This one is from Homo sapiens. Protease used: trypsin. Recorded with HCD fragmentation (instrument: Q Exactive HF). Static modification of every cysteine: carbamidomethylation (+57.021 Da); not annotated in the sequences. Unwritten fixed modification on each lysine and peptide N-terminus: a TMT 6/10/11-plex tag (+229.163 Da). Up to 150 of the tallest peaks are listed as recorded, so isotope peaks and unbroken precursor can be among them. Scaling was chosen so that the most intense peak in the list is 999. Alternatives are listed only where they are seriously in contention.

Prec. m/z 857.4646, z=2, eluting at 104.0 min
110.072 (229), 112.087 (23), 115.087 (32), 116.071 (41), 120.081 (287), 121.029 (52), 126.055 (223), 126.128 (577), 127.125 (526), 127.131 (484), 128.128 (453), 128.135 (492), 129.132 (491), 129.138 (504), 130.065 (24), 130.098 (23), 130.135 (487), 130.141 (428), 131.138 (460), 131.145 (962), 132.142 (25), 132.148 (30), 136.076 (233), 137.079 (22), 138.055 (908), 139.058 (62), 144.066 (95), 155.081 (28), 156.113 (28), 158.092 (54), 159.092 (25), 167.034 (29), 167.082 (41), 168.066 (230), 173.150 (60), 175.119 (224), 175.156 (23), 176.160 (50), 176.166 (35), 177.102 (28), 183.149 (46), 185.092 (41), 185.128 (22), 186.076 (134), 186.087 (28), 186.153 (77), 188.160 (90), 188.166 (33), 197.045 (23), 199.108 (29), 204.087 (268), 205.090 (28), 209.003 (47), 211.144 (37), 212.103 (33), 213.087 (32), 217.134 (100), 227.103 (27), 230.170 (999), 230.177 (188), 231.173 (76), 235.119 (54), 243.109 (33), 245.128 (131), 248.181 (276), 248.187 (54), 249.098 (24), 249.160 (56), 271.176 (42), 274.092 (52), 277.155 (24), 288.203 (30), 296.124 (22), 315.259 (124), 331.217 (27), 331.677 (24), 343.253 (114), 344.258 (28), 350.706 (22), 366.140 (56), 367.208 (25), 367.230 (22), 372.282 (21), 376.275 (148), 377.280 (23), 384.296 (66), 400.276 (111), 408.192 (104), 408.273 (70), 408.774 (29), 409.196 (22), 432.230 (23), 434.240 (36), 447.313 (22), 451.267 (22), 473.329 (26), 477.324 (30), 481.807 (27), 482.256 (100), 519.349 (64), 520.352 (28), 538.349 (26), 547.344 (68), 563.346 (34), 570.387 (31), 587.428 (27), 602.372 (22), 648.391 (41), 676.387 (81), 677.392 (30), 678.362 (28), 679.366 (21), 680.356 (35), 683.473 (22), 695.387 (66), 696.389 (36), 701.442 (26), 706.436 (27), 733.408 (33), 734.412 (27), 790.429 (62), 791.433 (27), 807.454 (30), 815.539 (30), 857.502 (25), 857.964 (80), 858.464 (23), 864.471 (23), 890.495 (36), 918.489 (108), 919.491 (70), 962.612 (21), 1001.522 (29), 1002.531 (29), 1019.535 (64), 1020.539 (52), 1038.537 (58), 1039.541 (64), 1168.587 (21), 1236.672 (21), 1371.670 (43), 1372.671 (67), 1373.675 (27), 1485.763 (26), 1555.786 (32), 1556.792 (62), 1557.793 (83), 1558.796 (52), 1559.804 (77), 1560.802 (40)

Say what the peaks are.
175.12 [y1 +R], 288.20 [y2 +I], 451.27 [y3 +Y], 695.39 [y5 +PF], 1038.54 [y9], 1371.67 [y12 +GFE], 343.25 [b1 +L], 400.28 [b2 +G], 547.34 [b3 +F], 676.39 [b4 +E], 733.41 [b5 +G], 790.43 [b6 +G], 918.49 [b7 +Q], 1019.54 [b8 +T], 158.09 [y1-17], 271.18 [y2-17], 434.24 [y3-17], 678.36 [y5-17], 482.26 [y8-18^2], 1001.52 [b8-18], 315.26 [a1], 372.28 [a2], 519.35 [a3], 648.39 [a4], 890.50 [a7], 243.11 [internal GGQ], 408.19 [internal PFY], 112.09 [imm R-17], 120.08 [imm F], 136.08 [imm Y], 230.17 [whole tag], 126.13 [tag reporter], 127.13 [tag reporter], 127.13 [tag reporter], 128.13 [tag reporter], 128.14 [tag reporter], 129.13 [tag reporter], 129.14 [tag reporter], 130.14 [tag reporter], 130.14 [tag reporter], 131.14 [tag reporter], 131.15 [tag reporter], 132.14 [tag reporter+i], 132.15 [tag reporter+i], 137.08 [imm Y+i], 231.17 [whole tag+i], 344.26 [b1+i], 409.20 [internal PFY+i], 520.35 [a3+i], 677.39 [b4+i], 679.37 [y5-17+i], 696.39 [y5+i], 734.41 [b5+i], 791.43 [b6+i], 919.49 [b7+i], 1002.53 [b8-18+i], 1020.54 [b8+i], 1039.54 [y9+i], 1372.67 [y12+i], 1373.68 [y12+2i]

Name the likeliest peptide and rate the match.
LGFEGGQTPFYIR (99%)

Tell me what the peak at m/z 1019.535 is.
m/z 1019.535 corresponds to b8, i.e. the first 8 residues (LGFEGGQT), charge 1+.

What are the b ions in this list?
b1, b2, b3, b4, b5, b6, b7 and b8.

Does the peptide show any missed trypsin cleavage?
Zero missed sites.

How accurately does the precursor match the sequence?
We calculate m/z 857.4617, so the error is +3.4 ppm.